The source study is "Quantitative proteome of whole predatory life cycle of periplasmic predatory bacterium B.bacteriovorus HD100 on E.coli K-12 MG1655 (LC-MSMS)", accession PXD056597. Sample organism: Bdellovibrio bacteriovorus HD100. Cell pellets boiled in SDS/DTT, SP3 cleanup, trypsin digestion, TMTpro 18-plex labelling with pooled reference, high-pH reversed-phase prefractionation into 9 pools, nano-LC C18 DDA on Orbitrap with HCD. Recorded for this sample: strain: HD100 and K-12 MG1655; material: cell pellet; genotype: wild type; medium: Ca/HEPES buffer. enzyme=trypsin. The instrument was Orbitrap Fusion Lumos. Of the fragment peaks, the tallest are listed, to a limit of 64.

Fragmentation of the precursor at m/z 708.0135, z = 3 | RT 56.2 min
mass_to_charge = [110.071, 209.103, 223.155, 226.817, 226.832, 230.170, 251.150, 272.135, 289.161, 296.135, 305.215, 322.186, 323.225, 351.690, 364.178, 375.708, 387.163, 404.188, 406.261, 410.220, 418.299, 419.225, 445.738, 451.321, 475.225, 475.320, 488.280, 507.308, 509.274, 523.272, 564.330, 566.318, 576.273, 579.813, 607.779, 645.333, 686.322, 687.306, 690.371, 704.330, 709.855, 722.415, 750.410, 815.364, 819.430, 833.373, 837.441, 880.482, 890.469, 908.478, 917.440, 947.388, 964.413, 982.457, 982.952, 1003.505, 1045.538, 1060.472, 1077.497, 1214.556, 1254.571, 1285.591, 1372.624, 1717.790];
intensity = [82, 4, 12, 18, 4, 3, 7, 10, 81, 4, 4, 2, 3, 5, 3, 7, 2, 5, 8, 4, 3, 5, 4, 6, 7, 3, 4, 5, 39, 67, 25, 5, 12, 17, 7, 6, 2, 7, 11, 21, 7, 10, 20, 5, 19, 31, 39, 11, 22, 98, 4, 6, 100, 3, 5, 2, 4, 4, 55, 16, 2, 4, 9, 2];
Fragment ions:
y2+ +NR	289.161
y3+ +D	404.188
y4+ +A	475.225
y5+ +T	576.273
y6+ +Q	704.330
y7+ +E	833.373
y8+ +M	964.413
y9+ +I	1077.497
y10+ +H	1214.556
y10++	607.779
y11+ +A	1285.591
y12+ +S	1372.624
b1+ +[TMTpro]-T	406.261
b2+ +T	507.308
b3+ +G	564.330
b4+ +W	750.410
b5+ +S	837.441
b6+ +A	908.478
b7+ +H	1045.538
b7++	523.272
b8++ +I	579.813
b9++ +M	645.333
b10++ +E	709.855
b14++	917.440
y2-NH3+	272.135
y3-NH3+	387.163
y6-H2O+	686.322
y6-NH3+	687.306
y7-H2O+	815.364
y8-NH3+	947.388
y9-NH3+	1060.472
b5-H2O+	819.430
b6-H2O+	890.469
a4+	722.415
a6+	880.482
internal AH	209.103
internal HI-CO	223.155
internal HI	251.150
internal SAH	296.135
internal AHI	322.186
immonium H	110.071
whole tag	305.215
Proposed peptides: {"[TMTpro]-TTGWSAHIMEQTADNR": "99%"}
PTMs: a TMTpro tag on the N-terminus
Formula: C83[13C]7H141N25[15N]2O30S
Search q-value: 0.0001
Protein's organism: Bdellovibrio bacteriovorus
Observed mass: 2121.019 Da